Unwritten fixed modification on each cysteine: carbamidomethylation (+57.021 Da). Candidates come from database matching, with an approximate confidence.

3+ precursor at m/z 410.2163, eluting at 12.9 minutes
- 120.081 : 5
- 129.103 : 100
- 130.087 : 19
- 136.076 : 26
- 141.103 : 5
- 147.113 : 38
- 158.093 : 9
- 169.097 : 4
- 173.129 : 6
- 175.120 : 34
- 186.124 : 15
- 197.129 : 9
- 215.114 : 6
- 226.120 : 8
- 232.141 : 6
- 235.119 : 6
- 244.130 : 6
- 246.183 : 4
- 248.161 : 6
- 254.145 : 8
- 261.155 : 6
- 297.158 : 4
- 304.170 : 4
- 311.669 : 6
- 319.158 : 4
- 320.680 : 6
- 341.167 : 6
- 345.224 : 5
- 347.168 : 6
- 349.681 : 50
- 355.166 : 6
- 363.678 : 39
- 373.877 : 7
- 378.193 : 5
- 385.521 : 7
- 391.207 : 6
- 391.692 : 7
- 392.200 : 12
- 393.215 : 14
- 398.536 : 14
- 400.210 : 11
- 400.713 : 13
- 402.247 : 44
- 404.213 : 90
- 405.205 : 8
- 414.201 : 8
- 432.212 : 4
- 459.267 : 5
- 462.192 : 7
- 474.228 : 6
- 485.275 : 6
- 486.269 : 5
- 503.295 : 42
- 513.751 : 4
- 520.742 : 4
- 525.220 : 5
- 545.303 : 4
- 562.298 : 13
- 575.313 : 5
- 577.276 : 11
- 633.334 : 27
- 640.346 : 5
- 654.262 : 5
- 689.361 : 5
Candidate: GKRSCHTGLGR (confidence 0.99)
Formula: C48H85N21O15S
Theoretical neutral mass: 1227.6255 Da
Precursor error: +1.3 ppm
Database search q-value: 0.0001
Neutral mass: 1227.627 Da
Identified fragments: 158.093 -> y1-NH3, 169.097 -> b2-NH3, 175.120 -> y1, 186.124 -> b2, 215.114 -> y2-NH3, 232.141 -> y2, 320.680 -> y6^2+, 345.224 -> y3, 355.166 -> b6-NH3^2+, 363.678 -> b6^2+, 391.207 -> y10^3+, 391.692 -> y7-H2O^2+, 402.247 -> y4, 404.213 -> precursor-H2O^3+, 414.201 -> b7^2+, 486.269 -> y5-NH3, 503.295 -> y5, 513.751 -> y9-NH3^2+

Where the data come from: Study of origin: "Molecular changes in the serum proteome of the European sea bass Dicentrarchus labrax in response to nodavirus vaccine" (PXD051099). organism=Dicentrarchus labrax. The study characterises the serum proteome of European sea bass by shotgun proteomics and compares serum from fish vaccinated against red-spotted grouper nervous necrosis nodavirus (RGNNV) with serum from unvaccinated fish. Recorded for this sample: material: blood serum. The peptides result from digestion with trypsin. Mass spectrometer: Orbitrap Exploris 480.